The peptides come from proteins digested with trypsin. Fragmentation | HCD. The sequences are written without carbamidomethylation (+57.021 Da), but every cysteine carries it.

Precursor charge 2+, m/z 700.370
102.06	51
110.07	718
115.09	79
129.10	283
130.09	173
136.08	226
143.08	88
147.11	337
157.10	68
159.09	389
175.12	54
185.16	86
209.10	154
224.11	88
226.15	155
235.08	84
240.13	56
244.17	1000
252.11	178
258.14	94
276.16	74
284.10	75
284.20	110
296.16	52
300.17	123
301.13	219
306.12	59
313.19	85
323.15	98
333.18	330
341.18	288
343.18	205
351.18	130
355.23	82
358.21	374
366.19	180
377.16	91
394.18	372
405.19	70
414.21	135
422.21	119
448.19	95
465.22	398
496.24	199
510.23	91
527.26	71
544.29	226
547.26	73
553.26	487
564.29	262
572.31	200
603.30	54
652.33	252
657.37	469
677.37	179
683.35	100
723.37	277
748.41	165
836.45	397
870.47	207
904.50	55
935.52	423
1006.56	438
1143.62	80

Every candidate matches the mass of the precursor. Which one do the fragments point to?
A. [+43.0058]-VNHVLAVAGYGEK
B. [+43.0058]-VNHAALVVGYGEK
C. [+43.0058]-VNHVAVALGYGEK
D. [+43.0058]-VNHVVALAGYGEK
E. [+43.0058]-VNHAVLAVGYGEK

E
Number of matched b and y ions: 13 for A, 15 for B, 13 for C, 11 for D and 19 for E.

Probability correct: 99%
Labelled peaks:
| m/z | ion |
|---|---|
| 102.06 | immonium E |
| 110.07 | immonium H |
| 115.09 | a(1) |
| 129.10 | y(1)-H2O |
| 130.09 | y(1)-NH3 |
| 136.08 | immonium Y |
| 143.08 | b(1) |
| 147.11 | y(1) |
| 157.10 | internal VG |
| 209.10 | internal HA |
| 224.11 | internal NH-CO |
| 252.11 | internal NH |
| 258.14 | y(2)-H2O |
| 276.16 | y(2) |
| 284.20 | internal AVL |
| 323.15 | internal NHA |
| 333.18 | y(3) |
| 355.23 | internal AVLA |
| 366.19 | a(3) |
| 377.16 | b(3)-NH3 |
| 394.18 | b(3) |
| 422.21 | internal NHAV |
| 448.19 | b(4)-NH3 |
| 465.22 | b(4) |
| 496.24 | y(4) |
| 547.26 | b(5)-NH3 |
| 553.26 | y(5) |
| 564.29 | b(5) |
| 572.31 | y(11) 2+ |
| 652.33 | y(6) |
| 677.37 | b(6) |
| 723.37 | y(7) |
| 748.41 | b(7) |
| 836.45 | y(8) |
| 904.50 | b(9) |
| 935.52 | y(9) |
| 1006.56 | y(10) |
| 1143.62 | y(11) |